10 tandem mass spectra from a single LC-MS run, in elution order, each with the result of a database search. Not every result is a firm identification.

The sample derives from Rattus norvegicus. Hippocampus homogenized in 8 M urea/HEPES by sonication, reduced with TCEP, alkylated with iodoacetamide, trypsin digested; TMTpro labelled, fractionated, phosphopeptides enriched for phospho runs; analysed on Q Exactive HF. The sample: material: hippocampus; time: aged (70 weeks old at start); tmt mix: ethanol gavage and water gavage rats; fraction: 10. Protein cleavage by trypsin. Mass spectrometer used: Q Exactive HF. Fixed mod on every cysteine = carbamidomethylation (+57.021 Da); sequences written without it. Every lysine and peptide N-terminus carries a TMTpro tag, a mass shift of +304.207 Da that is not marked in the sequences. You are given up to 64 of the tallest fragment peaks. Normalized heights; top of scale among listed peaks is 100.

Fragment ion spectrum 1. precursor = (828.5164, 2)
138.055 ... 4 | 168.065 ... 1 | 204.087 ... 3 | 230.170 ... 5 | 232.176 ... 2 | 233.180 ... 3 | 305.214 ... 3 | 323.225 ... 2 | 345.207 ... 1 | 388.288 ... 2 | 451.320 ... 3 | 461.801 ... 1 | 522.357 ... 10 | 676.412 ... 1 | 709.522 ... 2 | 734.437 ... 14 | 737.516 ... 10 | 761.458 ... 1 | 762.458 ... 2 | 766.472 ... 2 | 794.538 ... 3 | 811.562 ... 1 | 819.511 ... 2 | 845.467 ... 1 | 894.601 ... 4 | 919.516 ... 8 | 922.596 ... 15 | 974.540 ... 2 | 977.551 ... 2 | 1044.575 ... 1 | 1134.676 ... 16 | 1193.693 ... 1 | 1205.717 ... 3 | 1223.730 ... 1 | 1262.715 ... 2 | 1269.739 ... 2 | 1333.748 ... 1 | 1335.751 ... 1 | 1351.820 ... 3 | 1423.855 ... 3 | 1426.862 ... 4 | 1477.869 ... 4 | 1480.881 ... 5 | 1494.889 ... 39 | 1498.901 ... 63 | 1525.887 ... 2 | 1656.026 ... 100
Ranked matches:
1. KGQPDAK	0.99
Molecular formula: C55[13C]21H129N13[15N]6O20
Error: -0.3 ppm
Matched intensity: 54%
Cleavages seen: 5 of 6
Source protein: peptidylprolyl isomerase (Fkbp3, A6HBS9)
Stretches of unproven order: P4-D5
Ion assignments: 305.21 = tag ion | 451.32 = y1 | 522.36 = y2 | 709.52 = a1 | 734.44 = y4 | 737.52 = b1 | 794.54 = b2 | 819.51 = prec-H2O 2+ | 845.47 = y5-NH3 | 894.60 = a3 | 919.52 = y6 | 922.60 = b3 | 1134.68 = b5 | 1205.72 = b6 | 1656.03 = prec

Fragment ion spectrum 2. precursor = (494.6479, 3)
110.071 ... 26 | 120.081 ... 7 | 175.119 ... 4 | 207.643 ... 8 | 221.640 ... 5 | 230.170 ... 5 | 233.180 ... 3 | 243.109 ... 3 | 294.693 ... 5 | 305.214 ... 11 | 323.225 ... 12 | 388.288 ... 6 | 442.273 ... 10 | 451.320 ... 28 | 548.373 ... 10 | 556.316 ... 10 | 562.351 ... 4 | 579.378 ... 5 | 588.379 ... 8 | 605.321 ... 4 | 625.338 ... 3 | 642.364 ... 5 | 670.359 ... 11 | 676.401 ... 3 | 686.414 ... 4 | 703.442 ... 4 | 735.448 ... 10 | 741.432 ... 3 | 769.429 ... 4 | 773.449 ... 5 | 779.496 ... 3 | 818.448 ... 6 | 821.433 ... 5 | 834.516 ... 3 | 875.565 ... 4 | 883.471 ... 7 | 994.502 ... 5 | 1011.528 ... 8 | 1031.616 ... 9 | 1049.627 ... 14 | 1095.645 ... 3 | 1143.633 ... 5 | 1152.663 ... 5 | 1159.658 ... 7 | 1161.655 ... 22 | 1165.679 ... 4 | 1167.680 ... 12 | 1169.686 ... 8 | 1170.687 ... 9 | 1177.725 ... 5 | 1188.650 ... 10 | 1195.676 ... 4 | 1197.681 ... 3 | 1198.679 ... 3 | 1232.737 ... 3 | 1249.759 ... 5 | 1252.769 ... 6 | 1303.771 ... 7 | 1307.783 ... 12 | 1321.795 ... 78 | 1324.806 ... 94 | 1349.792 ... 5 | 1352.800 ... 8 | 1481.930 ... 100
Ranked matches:
1. RIESLQK	0.55
2. RLESIQK	0.30
These differ only by I and L, which have the same mass.
Ion assignments under the best match: 305.21 = tag ion | 451.32 = y1 | 562.35 = y2-NH3 | 579.38 = y2 | 686.41 = b3-NH3 | 703.44 = b3 | 773.45 = b4-NH3 | 779.50 = y4 | 1031.62 = b6 | 1481.93 = prec

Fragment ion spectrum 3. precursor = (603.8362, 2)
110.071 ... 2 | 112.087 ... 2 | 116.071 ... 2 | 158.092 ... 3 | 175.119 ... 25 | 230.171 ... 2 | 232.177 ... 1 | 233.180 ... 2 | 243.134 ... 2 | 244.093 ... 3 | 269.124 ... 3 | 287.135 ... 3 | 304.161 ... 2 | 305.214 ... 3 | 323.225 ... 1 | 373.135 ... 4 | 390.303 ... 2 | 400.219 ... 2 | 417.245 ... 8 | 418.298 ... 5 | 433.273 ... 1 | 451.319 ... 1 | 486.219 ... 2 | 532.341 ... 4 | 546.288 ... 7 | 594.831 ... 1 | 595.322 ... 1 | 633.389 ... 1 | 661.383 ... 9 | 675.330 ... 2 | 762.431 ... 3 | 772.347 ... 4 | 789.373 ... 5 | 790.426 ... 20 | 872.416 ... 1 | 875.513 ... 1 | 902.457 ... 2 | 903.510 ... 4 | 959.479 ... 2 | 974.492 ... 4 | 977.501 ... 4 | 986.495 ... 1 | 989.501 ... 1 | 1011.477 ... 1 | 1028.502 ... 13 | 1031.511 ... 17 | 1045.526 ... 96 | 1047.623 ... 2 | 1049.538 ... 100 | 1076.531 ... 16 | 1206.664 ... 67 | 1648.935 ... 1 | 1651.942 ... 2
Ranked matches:
1. LNEELER	0.60
2. INEEIER	0.40
These differ only by I and L, which have the same mass.
Ion assignments under the best match: 112.09 = immonium R-NH3 | 158.09 = y1-NH3 | 175.12 = y1 | 287.14 = y2-NH3 | 304.16 = y2 | 305.21 = tag ion | 373.14 = int NEE | 390.30 = a1 | 400.22 = y3-NH3 | 417.25 = y3 | 418.30 = b1 | 486.22 = int NEEL | 532.34 = b2 | 546.29 = y4 | 594.83 = prec-H2O 2+ | 595.32 = prec-NH3 2+ | 633.39 = a3 | 661.38 = b3 | 675.33 = y5 | 762.43 = a4 | 772.35 = y6-NH3 | 789.37 = y6 | 790.43 = b4 | 875.51 = a5 | 903.51 = b5 | 1206.66 = prec

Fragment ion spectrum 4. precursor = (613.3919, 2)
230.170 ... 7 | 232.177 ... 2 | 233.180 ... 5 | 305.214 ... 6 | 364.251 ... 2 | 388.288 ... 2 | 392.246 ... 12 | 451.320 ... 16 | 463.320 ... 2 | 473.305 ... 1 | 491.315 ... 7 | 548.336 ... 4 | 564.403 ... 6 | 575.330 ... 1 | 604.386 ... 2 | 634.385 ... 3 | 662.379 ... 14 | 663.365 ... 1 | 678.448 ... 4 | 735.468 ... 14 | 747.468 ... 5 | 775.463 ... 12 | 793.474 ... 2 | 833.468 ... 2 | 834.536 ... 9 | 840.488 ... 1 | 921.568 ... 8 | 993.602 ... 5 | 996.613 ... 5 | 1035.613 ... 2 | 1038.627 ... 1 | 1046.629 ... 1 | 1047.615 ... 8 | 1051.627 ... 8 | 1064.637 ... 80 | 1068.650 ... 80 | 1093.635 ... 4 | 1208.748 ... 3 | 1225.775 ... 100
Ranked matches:
1. GVSGGLK	0.50
2. GVSGLGK	0.15
Two adjacent residues could be the other way round.
Ion assignments under the best match: 305.21 = tag ion | 451.32 = y1 | 548.34 = b3 | 564.40 = y2 | 604.39 = prec-H2O 2+ | 634.39 = a5 | 662.38 = b5 | 678.45 = y4 | 747.47 = y5-H2O | 775.46 = b6 | 1225.78 = prec

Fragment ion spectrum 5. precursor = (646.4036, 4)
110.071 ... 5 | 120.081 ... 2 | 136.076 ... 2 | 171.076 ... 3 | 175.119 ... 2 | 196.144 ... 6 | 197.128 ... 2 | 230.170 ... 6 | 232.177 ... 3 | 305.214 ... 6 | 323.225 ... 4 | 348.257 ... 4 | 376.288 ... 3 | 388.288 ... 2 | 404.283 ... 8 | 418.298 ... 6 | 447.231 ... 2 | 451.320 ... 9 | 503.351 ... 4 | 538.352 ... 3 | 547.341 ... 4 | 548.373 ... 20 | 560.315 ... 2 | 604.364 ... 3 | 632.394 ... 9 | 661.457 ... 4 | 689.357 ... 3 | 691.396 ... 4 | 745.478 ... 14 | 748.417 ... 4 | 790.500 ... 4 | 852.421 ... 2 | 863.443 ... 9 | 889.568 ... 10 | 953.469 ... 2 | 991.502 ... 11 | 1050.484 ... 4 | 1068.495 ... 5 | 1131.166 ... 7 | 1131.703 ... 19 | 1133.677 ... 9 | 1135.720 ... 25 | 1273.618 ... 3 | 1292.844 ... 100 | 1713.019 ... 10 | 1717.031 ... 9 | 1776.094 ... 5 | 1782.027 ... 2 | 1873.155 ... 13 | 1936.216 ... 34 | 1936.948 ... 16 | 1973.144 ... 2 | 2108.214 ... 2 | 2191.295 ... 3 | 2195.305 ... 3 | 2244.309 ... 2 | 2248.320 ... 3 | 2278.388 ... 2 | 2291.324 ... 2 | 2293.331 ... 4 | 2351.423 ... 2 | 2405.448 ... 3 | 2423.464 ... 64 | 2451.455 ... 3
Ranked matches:
1. TYVEKVEELKK	0.60
Ion assignments: 136.08 = immonium Y | 305.21 = tag ion | 451.32 = y1

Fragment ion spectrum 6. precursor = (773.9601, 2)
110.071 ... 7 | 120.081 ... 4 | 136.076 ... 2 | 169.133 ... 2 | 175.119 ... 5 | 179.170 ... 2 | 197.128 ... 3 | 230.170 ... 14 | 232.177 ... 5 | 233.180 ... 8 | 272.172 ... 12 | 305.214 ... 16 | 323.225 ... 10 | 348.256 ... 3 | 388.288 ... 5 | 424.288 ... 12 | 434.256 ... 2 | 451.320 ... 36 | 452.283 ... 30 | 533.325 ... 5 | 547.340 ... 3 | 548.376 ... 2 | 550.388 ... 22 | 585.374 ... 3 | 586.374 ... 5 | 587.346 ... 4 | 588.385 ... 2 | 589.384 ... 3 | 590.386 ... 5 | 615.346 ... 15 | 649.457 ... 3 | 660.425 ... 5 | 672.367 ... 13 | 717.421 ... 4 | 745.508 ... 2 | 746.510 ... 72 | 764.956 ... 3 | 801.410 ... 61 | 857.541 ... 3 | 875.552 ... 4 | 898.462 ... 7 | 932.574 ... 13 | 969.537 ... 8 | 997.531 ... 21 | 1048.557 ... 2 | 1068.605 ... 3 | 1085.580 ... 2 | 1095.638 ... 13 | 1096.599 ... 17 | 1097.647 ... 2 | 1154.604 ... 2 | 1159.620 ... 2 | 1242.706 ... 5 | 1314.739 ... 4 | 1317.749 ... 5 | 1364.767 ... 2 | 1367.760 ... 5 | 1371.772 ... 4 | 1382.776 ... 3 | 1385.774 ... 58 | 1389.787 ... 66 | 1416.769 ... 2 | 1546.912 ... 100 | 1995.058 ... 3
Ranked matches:
1. FYGEPVVK	0.99
Molecular formula: C62[13C]14H117N11[15N]4O18
Error: +0.3 ppm
Matched intensity: 64%
Cleavages seen: 7 of 7
Source protein: Saccharopine dehydrogenase-like oxidoreductase (Sccpdh, Q6AY30)
Stretches of unproven order: none
Ion assignments: 120.08 = immonium F | 136.08 = immonium Y | 169.13 = int PV-CO | 197.13 = int PV | 305.21 = tag ion | 424.29 = a1 | 451.32 = y1 | 452.28 = b1 | 550.39 = y2 | 587.35 = a2 | 615.35 = b2 | 649.46 = y3 | 672.37 = b3 | 746.51 = y4 | 764.96 = prec-H2O 2+ | 801.41 = b4 | 857.54 = y5-H2O | 875.55 = y5 | 898.46 = b5 | 932.57 = y6 | 969.54 = a6 | 997.53 = b6 | 1068.61 = a7 | 1095.64 = y7 | 1096.60 = b7 | 1546.91 = prec

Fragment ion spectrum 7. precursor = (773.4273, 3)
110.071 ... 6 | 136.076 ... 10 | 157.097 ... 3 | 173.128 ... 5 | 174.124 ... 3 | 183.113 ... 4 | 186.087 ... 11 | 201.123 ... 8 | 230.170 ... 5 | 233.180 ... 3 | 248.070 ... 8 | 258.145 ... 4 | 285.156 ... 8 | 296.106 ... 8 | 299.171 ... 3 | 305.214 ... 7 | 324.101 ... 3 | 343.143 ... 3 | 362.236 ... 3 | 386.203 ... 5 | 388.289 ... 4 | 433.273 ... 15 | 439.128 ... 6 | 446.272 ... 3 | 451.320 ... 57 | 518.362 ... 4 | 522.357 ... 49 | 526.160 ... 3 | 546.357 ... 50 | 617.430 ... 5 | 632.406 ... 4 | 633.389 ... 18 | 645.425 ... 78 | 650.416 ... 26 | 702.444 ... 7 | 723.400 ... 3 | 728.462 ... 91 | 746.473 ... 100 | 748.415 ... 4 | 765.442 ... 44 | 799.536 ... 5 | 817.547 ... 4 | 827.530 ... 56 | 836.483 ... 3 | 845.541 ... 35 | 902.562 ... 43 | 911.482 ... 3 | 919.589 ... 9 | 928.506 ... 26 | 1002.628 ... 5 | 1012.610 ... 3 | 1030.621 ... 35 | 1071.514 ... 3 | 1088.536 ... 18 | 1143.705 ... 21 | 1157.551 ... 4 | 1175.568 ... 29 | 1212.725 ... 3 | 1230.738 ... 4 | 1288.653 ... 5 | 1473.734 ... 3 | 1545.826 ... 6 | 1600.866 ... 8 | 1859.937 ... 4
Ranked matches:
1. GALVTVGQLSCYDQAK	0.99
Molecular formula: C89[13C]14H170N22[15N]4O31S
Error: +0.2 ppm
Matched intensity: 93%
Cleavages seen: 15 of 15
Source protein: Mitochondrial dicarboxylate carrier (Slc25a10, O89035)
Stretches of unproven order: none
Ion assignments: 136.08 = immonium Y | 157.10 = int VG | 173.13 = int VT-CO | 183.11 = int VT-H2O | 186.09 = int GQ | 201.12 = int VT | 248.07 = int SC | 258.15 = int TVG | 285.16 = int VGQ | 296.11 = int CY-CO | 299.17 = int GQL | 305.21 = tag ion | 324.10 = int CY | 362.24 = b1 | 386.20 = int TVGQ | 433.27 = b2 | 439.13 = int CYD | 451.32 = y1 | 518.36 = a3 | 522.36 = y2 | 526.16 = int SCYD | 546.36 = b3 | 617.43 = a4 | 632.41 = y3-H2O | 633.39 = y3-NH3 | 645.43 = b4 | 650.42 = y3 | 728.46 = b5-H2O | 746.47 = b5 | 748.42 = y4-NH3 | 765.44 = y4 | 817.55 = a6 | 827.53 = b6-H2O | 845.54 = b6 | 902.56 = b7 | 911.48 = y5-NH3 | 928.51 = y5 | 1002.63 = a8 | 1012.61 = b8-H2O | 1030.62 = b8 | 1071.51 = y6-NH3 | 1088.54 = y6 | 1143.71 = b9 | 1157.55 = y7-H2O | 1175.57 = y7 | 1212.73 = b10-H2O | 1230.74 = b10 | 1288.65 = y8 | 1473.73 = y10

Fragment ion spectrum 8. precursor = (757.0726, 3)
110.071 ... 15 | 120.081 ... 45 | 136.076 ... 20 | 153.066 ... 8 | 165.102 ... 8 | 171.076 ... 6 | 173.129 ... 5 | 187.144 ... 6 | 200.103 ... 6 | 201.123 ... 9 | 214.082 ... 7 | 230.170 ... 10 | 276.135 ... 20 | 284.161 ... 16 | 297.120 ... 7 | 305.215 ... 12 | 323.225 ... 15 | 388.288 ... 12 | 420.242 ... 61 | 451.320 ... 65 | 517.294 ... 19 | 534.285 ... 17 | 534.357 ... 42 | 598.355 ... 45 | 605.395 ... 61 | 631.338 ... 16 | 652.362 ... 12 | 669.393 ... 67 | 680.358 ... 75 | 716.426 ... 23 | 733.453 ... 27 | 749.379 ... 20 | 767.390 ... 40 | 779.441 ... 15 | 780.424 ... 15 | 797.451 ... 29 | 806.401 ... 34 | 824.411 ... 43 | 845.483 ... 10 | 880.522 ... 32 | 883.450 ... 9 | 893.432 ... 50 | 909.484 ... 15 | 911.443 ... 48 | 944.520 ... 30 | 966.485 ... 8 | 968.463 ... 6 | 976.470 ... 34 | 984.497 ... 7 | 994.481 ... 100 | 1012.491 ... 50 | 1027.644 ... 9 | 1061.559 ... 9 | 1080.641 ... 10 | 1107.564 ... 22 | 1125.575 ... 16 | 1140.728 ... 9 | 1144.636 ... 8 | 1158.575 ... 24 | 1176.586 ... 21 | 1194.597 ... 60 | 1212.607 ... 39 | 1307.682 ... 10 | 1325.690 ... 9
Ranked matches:
1. DPYSGSTISLFQAM[Oxidation]K	0.99
Molecular formula: C89[13C]14H163N19[15N]4O31S
Error: +0.1 ppm
Matched intensity: 81%
Cleavages seen: 14 of 14
Stretches of unproven order: none
Ion assignments: 120.08 = immonium F | 136.08 = immonium Y | 173.13 = int IS-CO | 200.10 = int QA | 201.12 = int IS | 276.14 = int FQ | 305.22 = tag ion | 420.24 = b1 | 451.32 = y1 | 517.29 = b2 | 534.36 = y2-CH4SO | 598.36 = y2 | 605.40 = y3-CH4SO | 652.36 = a3 | 669.39 = y3 | 680.36 = b3 | 733.45 = y4-CH4SO | 749.38 = b4-H2O | 767.39 = b4 | 779.44 = y4-H2O | 780.42 = y4-NH3 | 797.45 = y4 | 806.40 = b5-H2O | 824.41 = b5 | 880.52 = y5-CH4SO | 883.45 = a6 | 893.43 = b6-H2O | 911.44 = b6 | 944.52 = y5 | 984.50 = a7 | 994.48 = b7-H2O | 1012.49 = b7 | 1080.64 = y7-CH4SO | 1107.56 = b8-H2O | 1125.58 = b8 | 1144.64 = y7 | 1194.60 = b9-H2O | 1212.61 = b9 | 1307.68 = b10-H2O | 1325.69 = b10

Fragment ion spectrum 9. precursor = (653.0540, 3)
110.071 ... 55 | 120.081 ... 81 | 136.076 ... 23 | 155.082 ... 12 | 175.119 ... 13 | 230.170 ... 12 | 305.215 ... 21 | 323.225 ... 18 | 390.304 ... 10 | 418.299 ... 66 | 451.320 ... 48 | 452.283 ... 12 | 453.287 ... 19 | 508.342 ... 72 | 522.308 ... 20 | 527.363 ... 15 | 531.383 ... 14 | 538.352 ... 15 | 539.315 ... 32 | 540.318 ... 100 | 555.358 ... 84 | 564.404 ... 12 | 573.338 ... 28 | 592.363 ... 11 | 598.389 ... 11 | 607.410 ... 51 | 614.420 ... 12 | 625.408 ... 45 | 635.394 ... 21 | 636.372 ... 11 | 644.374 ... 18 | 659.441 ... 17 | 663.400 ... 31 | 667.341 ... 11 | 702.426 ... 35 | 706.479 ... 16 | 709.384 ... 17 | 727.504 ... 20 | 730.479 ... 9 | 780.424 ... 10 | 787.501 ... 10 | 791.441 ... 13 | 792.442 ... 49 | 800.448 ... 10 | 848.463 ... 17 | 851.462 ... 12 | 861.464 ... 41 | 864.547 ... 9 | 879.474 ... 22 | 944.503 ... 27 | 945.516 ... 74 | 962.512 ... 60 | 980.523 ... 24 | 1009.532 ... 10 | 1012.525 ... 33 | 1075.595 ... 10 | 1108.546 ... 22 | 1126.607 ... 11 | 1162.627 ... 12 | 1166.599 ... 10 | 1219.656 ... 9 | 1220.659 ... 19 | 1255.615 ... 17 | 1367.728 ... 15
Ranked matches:
1. ISSAESTISAVVGK	0.99
Molecular formula: C73[13C]14H151N17[15N]4O28
Error: +0.7 ppm
Matched intensity: 33%
Cleavages seen: 11 of 13
Stretches of unproven order: S9-A10
Ion assignments: 305.22 = tag ion | 390.30 = a1 | 418.30 = b1 | 451.32 = y1 | 508.34 = y2 | 592.36 = b3 | 607.41 = y3 | 663.40 = b4 | 706.48 = y4 | 792.44 = b5 | 861.46 = b6-H2O | 864.55 = y6 | 879.47 = b6 | 962.51 = b7-H2O | 980.52 = b7 | 1075.60 = b8-H2O | 1162.63 = b9-H2O

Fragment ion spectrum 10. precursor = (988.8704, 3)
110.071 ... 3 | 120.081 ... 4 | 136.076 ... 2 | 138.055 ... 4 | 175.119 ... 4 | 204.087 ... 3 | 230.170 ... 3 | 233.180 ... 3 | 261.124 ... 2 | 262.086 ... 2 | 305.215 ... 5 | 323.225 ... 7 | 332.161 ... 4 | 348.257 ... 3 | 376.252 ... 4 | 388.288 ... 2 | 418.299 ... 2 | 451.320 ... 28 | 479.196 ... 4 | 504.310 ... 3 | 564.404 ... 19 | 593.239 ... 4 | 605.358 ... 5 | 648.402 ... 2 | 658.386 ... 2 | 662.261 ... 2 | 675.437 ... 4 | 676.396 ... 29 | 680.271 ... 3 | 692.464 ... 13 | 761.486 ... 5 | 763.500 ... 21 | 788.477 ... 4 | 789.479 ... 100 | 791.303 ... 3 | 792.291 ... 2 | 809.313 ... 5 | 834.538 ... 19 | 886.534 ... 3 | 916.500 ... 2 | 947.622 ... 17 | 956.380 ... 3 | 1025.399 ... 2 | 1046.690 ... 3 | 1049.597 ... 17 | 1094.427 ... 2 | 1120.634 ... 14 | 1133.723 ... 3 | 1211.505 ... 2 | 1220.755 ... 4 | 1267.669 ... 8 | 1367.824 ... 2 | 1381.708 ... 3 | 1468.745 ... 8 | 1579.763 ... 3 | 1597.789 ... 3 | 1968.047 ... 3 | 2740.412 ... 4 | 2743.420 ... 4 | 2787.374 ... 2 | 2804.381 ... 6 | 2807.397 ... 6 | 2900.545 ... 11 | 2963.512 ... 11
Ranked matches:
1. AQTALPYAM[Oxidation]NSEFSSVLAAQLK	0.99
Molecular formula: C120[13C]14H216N28[15N]4O40S
Error: -1.0 ppm
Matched intensity: 78%
Cleavages seen: 21 of 21
Stretches of unproven order: none
Ion assignments: 120.08 = immonium F | 136.08 = immonium Y | 261.12 = int PY | 262.09 = int M[Oxidation]N | 305.22 = tag ion | 332.16 = int PYA | 348.26 = a1 | 376.25 = b1 | 451.32 = y1 | 479.20 = int PYAM[Oxidation] | 504.31 = b2 | 564.40 = y2 | 593.24 = int PYAM[Oxidation]N | 605.36 = b3 | 648.40 = a4 | 658.39 = b4-H2O | 675.44 = y3-NH3 | 676.40 = b4 | 680.27 = int PYAM[Oxidation]NS | 692.46 = y3 | 761.49 = a5 | 763.50 = y4 | 789.48 = b5 | 834.54 = y5 | 886.53 = b6 | 947.62 = y6 | 1046.69 = y7 | 1049.60 = b7 | 1120.63 = b8 | 1133.72 = y8 | 1220.76 = y9 | 1267.67 = b9 | 1367.82 = y10 | 1381.71 = b10 | 1468.75 = b11 | 1579.76 = b12-H2O | 1597.79 = b12